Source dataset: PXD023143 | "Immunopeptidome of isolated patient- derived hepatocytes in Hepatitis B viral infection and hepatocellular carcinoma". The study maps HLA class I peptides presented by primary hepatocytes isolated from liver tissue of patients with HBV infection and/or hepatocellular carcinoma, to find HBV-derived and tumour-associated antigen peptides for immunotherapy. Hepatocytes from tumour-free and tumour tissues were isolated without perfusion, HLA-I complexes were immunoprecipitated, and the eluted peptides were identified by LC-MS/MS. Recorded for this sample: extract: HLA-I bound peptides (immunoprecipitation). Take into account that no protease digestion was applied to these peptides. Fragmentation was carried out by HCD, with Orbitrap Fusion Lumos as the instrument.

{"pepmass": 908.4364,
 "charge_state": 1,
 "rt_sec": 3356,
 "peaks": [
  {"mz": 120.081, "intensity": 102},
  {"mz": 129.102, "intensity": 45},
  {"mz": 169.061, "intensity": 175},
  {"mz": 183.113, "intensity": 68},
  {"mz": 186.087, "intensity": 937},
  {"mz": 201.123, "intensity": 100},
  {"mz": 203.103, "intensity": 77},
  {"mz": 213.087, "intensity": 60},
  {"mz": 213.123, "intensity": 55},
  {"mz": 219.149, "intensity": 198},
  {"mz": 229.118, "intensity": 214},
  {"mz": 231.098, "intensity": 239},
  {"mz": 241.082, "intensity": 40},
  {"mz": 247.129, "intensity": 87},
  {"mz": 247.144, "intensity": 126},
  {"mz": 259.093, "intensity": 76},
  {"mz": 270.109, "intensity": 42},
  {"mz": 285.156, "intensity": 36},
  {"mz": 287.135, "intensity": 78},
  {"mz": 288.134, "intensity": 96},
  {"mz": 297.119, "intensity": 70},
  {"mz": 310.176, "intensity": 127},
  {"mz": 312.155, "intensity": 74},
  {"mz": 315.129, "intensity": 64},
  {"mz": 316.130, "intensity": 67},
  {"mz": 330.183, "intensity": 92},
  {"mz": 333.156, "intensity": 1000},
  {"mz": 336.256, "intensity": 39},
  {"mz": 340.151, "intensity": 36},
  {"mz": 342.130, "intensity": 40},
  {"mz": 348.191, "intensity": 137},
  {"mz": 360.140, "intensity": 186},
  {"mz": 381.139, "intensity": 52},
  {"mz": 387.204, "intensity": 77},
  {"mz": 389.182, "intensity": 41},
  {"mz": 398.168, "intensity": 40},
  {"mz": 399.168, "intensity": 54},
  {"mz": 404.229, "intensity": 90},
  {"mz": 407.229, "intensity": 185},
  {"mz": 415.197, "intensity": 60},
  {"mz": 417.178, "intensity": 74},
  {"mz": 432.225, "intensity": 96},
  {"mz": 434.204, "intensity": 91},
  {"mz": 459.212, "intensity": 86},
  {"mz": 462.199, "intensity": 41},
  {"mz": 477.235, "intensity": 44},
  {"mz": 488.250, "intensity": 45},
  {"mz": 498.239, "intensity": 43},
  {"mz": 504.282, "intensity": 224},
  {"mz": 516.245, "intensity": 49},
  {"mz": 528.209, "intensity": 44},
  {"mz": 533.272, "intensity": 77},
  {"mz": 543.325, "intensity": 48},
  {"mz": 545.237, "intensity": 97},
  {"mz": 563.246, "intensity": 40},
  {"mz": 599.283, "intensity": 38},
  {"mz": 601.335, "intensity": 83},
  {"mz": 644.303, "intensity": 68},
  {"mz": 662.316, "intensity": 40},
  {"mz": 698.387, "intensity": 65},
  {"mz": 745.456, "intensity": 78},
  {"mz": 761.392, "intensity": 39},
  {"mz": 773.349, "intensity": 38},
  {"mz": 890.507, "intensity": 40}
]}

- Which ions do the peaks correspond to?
  247.13 (y2); 186.09 (b2); 333.16 (b3); 432.23 (b4); 533.27 (b5); 662.32 (b6); 229.12 (y2-H2O); 459.21 (y4-H2O); 415.20 (b4-NH3); 516.25 (b5-NH3); 644.30 (b6-H2O); 773.35 (b7-H2O); 404.23 (a4); 330.18 (FVT-H2O internal); 342.13 (TEE-H2O internal); 348.19 (FVT internal); 360.14 (TEE internal); 477.24 (FVTE internal); 120.08 (imm. F)

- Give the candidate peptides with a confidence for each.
  GQFVTEEV
Certainty: 99%

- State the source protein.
  Saccharopine dehydrogenase-like oxidoreductase (SCCPDH, Q8NBX0), residues 20 to 27.

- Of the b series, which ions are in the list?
  b2, b3, b4, b5 and b6.

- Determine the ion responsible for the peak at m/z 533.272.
  m/z 533.272 represents b5, namely the first 5 residues (GQFVT), charge 1+.

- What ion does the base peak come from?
  Peak at m/z 333.156, assigned b3: the first 3 residues (GQF), charge 1+.